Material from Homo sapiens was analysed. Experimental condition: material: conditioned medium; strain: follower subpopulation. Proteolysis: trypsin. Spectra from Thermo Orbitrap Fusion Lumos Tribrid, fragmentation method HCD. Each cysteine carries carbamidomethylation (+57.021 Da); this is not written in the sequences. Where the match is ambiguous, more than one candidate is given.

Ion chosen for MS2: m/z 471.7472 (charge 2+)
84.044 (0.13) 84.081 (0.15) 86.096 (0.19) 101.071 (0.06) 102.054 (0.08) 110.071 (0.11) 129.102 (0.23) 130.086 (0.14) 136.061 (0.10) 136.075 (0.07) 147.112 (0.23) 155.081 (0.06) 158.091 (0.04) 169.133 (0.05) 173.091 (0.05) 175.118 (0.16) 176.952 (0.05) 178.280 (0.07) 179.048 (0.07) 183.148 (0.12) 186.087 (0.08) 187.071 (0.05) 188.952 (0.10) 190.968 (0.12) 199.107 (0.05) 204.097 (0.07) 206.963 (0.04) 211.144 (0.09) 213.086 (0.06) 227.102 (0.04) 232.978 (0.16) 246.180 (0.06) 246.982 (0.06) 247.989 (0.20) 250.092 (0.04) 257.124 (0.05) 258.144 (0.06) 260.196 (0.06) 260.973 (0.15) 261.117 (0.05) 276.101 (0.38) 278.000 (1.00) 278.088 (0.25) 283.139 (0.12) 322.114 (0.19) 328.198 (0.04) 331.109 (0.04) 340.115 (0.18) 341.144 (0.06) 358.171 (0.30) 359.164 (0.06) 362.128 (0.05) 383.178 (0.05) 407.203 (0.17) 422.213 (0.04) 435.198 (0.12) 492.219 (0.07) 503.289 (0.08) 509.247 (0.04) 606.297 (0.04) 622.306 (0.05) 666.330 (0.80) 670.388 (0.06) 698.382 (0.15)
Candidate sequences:
* VPEAVGDQK, 40%
* QPDVNELK, 10%
Fragment matches (top candidate): 129.102 [y1-H2O] | 147.112 [y1] | 84.081 [Imm-K-NH3] | 130.086 [y1-NH3] | 84.044 [Imm-E-H2O] | 102.054 [Imm-E] | 258.144 [y2-NH3] | 101.071 [Imm-Q] | 169.133 [a2] | 422.213 [y8++]